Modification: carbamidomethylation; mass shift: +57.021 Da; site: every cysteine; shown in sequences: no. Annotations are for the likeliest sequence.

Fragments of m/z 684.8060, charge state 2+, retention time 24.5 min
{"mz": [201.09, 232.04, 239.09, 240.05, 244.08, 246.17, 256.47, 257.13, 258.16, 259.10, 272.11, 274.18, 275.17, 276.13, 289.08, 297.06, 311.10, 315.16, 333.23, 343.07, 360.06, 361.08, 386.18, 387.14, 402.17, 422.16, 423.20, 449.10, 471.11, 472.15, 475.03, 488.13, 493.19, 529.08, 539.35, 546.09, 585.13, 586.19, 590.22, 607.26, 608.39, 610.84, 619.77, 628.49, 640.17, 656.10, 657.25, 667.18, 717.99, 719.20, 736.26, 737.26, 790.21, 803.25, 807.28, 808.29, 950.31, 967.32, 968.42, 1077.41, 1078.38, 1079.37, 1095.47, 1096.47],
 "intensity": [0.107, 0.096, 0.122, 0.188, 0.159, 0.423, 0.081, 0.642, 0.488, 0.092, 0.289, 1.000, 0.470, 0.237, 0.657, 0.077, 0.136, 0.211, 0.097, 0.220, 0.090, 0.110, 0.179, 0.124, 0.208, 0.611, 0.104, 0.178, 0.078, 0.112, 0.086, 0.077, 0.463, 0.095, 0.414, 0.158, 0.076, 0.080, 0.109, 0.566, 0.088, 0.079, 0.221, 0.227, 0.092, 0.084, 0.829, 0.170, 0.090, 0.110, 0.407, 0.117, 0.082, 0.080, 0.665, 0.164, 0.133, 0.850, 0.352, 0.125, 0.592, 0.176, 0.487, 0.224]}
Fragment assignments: 422.16 y3+, 493.19 y4+, 607.26 y5+, 736.26 y6+, 807.28 y7+, 967.32 y8+, 1095.47 y9+, 628.49 y10++, 274.18 b2+, 402.17 b3+, 257.13 y2-H2O+, 590.22 y5-NH3+, 950.31 y8-NH3+, 246.17 a2+, 1077.41 y9-H2O+ or b9-NH3+, 423.20 y3+ isotope, 608.39 y5+ isotope, 737.26 y6+ isotope, 808.29 y7+ isotope, 968.42 y8+ isotope, 1096.47 y9+ isotope
Proposed peptide: LCQCAENAFQK
Est. probability: 0.99
Modifications: only the fixed ones | Calculated mass: 1367.5962 Da | Backbone bonds with an ion: 8 of 10 | From protein: Methionine aminopeptidase 2 (mapB, O34484) | Residues: 122-132 | Neutral mass: 1367.597 Da | Order not shown by the fragments: F9-K11

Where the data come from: Material from Bacillus subtilis subsp. subtilis NCIB 3610 = ATCC 6051 = DSM 10 was analysed. The sample: strain: NCIB 3610; material: pellicle biofilm cells; time: 28 h. Digestion enzyme: trypsin. Fragmented using HCD. The fragment scans are low resolution (about ±0.5 m/z).